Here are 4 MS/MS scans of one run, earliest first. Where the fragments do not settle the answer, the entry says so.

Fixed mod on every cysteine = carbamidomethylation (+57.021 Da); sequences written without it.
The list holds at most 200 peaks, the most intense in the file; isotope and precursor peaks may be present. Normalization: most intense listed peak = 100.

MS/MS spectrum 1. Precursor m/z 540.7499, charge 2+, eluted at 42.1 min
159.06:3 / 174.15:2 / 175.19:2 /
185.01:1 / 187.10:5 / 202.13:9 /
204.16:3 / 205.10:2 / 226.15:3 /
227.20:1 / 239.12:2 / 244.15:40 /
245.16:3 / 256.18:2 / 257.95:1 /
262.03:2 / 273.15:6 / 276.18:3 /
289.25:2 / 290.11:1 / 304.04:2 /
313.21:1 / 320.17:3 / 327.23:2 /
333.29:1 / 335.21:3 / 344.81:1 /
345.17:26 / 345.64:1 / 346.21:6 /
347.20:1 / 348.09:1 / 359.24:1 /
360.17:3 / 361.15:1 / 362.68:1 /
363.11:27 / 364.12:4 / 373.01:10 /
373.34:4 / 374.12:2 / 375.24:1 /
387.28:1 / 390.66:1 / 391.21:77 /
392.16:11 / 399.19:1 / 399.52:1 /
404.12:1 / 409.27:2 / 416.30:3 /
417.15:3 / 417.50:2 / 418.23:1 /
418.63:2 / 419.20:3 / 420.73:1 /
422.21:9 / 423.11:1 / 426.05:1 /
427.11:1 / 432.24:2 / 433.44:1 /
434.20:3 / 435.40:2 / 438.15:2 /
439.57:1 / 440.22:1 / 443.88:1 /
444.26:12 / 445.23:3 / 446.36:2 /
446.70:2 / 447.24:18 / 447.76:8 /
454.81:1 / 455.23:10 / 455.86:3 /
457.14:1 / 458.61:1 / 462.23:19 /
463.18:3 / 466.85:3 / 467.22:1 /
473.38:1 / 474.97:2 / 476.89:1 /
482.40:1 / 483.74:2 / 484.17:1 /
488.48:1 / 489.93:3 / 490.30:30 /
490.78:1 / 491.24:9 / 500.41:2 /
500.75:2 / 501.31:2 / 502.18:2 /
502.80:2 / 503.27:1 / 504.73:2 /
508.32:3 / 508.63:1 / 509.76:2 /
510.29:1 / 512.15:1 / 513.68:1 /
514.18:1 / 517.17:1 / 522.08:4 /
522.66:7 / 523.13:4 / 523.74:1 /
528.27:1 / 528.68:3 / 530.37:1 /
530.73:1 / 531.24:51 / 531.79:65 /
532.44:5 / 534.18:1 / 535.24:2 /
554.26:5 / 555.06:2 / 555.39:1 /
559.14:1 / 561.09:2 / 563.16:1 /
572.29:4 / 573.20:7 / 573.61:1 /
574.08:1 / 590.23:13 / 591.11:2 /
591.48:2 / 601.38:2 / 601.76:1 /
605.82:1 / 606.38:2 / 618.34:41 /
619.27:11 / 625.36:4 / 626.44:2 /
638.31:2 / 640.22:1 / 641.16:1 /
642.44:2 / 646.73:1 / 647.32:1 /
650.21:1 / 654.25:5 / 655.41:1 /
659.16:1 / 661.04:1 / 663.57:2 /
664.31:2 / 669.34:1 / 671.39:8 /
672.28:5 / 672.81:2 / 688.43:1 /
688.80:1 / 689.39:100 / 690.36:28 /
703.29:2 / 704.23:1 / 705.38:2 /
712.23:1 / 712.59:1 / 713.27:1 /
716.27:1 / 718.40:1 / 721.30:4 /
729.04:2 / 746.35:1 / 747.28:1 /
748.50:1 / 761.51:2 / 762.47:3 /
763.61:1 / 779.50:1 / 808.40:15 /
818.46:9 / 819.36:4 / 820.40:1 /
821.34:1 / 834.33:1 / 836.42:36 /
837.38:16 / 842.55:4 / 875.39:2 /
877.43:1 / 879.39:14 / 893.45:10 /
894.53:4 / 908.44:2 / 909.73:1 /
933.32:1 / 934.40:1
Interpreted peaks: none made
Suggested sequence: unassigned

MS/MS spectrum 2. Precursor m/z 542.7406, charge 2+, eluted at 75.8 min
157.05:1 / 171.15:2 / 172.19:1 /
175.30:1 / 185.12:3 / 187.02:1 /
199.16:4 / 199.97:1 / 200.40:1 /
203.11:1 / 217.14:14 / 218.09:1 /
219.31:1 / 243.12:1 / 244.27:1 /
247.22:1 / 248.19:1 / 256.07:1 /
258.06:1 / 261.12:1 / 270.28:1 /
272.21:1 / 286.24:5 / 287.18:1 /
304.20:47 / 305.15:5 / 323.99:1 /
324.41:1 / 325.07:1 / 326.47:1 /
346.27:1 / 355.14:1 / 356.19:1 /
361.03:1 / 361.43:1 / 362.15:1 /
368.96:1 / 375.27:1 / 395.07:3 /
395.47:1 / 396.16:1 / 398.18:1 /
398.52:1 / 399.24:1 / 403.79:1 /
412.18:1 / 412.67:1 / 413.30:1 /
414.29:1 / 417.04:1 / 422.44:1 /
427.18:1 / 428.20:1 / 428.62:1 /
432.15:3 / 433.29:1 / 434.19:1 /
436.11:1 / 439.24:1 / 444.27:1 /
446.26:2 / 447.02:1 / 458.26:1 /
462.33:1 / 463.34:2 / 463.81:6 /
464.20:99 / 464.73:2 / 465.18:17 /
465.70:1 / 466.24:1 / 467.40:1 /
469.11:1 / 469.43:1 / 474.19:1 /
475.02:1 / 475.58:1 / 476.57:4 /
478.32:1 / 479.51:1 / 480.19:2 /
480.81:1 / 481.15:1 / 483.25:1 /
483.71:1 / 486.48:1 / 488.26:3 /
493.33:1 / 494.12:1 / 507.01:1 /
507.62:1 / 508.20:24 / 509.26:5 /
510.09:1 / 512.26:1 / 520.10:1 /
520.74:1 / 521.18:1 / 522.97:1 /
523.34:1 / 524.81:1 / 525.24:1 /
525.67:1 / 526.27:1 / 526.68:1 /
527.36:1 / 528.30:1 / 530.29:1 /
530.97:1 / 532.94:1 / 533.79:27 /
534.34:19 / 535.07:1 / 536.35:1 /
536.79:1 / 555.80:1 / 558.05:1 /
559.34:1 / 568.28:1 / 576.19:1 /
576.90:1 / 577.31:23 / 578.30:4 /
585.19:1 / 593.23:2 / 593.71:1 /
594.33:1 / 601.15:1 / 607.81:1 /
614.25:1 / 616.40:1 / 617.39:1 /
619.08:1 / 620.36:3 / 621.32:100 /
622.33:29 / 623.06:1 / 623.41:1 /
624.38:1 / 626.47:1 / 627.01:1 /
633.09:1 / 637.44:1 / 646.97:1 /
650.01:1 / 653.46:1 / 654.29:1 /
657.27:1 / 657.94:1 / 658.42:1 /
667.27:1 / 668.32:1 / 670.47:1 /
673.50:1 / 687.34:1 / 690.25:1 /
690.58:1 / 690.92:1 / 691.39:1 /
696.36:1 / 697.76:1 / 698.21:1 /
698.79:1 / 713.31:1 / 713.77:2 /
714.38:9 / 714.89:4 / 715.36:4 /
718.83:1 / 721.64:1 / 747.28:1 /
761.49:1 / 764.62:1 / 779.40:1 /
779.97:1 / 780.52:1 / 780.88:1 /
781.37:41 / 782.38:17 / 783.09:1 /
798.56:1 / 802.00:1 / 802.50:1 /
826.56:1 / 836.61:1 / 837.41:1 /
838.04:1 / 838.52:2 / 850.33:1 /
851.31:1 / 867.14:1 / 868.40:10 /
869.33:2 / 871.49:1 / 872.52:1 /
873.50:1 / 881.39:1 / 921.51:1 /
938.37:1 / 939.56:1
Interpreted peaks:
  217.14 y2 +PT
  304.20 y3 +S
  464.20 y4 +C
  577.31 y5 +I
  395.07 b3 +YCA
  508.20 b4 +L
  621.32 b5 +I
  781.37 b6 +C
  868.40 b7 +S
  199.16 y2-H2O
  286.24 y3-H2O
  446.26 y4-H2O
  480.19 a4
  533.79 precursor-H2O²⁺
  509.26 b4 13C
  578.30 y5 13C
  622.33 b5 13C
  782.38 b6 13C
  869.33 b7 13C
Suggested sequence: YCALICSPT
Confidence: 99%
Calculated monoisotopic mass: 1083.4729 Da

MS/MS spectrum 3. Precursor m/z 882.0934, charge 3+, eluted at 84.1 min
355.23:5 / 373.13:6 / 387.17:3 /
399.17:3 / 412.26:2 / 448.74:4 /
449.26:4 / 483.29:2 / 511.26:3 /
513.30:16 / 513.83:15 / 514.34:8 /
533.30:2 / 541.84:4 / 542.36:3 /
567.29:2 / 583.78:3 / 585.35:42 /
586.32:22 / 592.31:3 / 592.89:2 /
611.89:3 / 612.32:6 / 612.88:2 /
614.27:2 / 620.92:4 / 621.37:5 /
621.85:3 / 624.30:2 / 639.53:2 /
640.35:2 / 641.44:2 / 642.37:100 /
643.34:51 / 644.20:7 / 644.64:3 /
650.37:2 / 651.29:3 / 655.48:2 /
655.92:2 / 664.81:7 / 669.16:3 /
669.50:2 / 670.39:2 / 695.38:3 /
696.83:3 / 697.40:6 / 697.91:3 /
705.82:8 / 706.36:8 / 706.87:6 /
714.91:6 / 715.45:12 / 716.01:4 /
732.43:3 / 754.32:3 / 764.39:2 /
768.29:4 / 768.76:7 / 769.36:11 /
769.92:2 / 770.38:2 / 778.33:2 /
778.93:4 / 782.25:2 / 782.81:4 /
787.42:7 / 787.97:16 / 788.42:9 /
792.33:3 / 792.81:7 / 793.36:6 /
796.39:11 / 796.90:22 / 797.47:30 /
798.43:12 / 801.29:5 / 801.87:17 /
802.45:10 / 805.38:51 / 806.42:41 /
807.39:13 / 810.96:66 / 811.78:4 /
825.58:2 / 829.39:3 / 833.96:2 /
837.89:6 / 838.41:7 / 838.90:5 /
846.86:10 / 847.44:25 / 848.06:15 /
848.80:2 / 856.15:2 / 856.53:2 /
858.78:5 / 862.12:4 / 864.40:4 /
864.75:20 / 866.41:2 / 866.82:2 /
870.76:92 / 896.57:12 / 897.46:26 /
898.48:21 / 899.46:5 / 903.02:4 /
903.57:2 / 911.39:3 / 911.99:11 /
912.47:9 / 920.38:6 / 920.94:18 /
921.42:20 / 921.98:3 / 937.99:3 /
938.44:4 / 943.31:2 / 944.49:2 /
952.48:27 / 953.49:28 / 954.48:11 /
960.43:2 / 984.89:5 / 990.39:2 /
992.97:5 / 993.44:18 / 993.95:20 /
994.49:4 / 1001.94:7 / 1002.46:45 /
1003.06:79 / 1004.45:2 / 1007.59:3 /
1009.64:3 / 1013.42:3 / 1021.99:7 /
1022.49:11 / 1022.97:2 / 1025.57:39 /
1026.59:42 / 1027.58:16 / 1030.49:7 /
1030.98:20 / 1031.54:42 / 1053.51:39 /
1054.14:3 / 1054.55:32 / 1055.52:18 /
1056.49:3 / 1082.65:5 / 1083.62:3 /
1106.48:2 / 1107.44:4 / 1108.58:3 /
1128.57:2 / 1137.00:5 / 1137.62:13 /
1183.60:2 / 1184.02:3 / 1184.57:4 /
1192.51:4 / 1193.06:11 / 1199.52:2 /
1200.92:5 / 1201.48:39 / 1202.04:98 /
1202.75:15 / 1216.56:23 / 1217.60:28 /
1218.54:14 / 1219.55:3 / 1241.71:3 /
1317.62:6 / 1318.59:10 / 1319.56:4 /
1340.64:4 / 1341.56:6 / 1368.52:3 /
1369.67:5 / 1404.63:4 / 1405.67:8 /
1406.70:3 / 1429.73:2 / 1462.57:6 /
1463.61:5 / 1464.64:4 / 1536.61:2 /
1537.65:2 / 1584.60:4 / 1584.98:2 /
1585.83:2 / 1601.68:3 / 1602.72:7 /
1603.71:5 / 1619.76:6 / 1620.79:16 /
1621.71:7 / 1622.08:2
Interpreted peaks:
  585.35 y5
  642.37 y6 +G
  805.38 y7 +Y
  952.48 y8 +F
  1053.51 y9 +T
  1216.56 y10 +Y
  1317.62 y11 +T
  1404.63 y12 +S
  1619.76 y15 +GTG
  1202.04 y24²⁺
  912.47 b10
  1025.57 b11 +L
  513.30 b11²⁺
  1082.65 b12 +G
  1183.60 b13 +T
  796.90 b17²⁺
  846.86 b18²⁺ +T
  920.94 b19²⁺ +F
  1002.46 b20²⁺ +Y
  1030.98 b21²⁺ +G
  1201.48 b24²⁺ +PDE
  355.23 y3-H2O
  788.42 y7-NH3
  1007.59 b11-H2O
  706.36 b16-NH3²⁺ or b16-H2O²⁺
  643.34 y6 13C
  1083.62 b12 13C
Suggested sequence: KP[Oxidation]ADGGISAVLGTGSTYTFYGPDEPK
Confidence: 40%

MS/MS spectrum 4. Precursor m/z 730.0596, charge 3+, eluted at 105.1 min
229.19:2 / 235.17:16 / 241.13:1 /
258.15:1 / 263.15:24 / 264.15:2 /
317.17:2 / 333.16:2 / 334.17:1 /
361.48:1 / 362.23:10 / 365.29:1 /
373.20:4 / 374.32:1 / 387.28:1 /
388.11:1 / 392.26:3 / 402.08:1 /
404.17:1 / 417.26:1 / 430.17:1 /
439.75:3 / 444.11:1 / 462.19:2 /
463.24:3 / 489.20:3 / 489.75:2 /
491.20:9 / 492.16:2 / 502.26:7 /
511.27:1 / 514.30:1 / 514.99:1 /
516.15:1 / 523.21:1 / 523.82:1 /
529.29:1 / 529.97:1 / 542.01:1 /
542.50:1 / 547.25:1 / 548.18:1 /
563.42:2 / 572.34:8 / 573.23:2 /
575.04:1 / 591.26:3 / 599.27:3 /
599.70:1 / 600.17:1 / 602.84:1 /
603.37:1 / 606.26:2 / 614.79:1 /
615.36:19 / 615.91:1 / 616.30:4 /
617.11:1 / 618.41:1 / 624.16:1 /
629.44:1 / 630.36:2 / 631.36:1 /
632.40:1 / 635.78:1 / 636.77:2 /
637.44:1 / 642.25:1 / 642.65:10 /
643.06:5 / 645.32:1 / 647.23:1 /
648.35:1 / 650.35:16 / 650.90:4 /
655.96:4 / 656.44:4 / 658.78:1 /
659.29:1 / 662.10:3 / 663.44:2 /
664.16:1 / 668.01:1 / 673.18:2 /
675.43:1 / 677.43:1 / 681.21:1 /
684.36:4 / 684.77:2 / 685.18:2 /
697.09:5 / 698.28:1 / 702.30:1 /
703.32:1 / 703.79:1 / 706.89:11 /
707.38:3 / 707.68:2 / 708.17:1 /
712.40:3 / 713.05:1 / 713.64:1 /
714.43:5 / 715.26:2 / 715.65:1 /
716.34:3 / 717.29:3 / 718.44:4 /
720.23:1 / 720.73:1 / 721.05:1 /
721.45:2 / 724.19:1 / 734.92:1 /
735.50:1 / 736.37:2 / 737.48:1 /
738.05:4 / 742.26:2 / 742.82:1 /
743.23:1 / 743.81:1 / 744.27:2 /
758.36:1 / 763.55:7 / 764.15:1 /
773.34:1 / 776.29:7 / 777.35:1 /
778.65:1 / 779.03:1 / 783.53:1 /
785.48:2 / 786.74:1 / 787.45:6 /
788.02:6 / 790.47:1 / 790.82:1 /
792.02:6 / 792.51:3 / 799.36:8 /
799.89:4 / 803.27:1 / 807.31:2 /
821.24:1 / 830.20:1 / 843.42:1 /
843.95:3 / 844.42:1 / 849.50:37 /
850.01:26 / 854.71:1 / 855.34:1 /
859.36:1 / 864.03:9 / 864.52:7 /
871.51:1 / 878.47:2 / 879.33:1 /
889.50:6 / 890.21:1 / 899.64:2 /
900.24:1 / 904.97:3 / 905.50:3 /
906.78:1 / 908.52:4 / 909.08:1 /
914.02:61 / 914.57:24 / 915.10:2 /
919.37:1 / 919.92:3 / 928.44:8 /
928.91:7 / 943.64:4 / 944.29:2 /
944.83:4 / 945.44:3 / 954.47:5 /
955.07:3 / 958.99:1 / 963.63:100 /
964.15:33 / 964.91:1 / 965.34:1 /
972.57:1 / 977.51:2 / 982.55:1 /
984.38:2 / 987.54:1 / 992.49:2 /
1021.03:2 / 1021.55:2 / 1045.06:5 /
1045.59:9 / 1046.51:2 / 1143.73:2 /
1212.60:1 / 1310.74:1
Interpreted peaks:
  373.20 y3 +TPR
  502.26 y4 +E
  615.36 y5 +I
  714.43 y6 +V
  785.48 y7 +A
  1143.73 y10 +PFN
  650.35 y11²⁺ +R
  706.89 y12²⁺ +L
  763.55 y13²⁺ +L
  792.02 y14²⁺ +G
  849.50 y15²⁺ +N[Deamidated]
  914.02 y16²⁺ +E
  963.63 y17²⁺ +V
  642.65 y17³⁺
  1045.06 y18²⁺ +Y
  263.15 b2 +VY
  362.23 b3 +V
  491.20 b4 +E
  663.44 b6 +N[Deamidated]G
  889.50 b8 +LL
  1045.59 b9 +R
  738.05 b13²⁺
  787.45 b14²⁺ +V
  843.95 b15²⁺ +I
  908.52 b16²⁺ +E
  235.17 a2
  374.32 y3 13C
  492.16 b4 13C
  715.26 y6 13C
Suggested sequence: VYVEN[Deamidated]GLLRPFNAVIETPR
Confidence: 98%
Calculated monoisotopic mass: 2187.1688 Da

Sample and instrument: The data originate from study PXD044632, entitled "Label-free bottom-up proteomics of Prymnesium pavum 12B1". The material is from Prymnesium parvum. Recorded for this sample: strain: 12B1; material: lyophilized cell pellet; extract: tryptic peptides (urea/SDS lysate). Proteins were proteolysed with trypsin. The fragmentation method was CID, and the measurements were made on Orbitrap Fusion. Fragment tolerance: 0.5 m/z.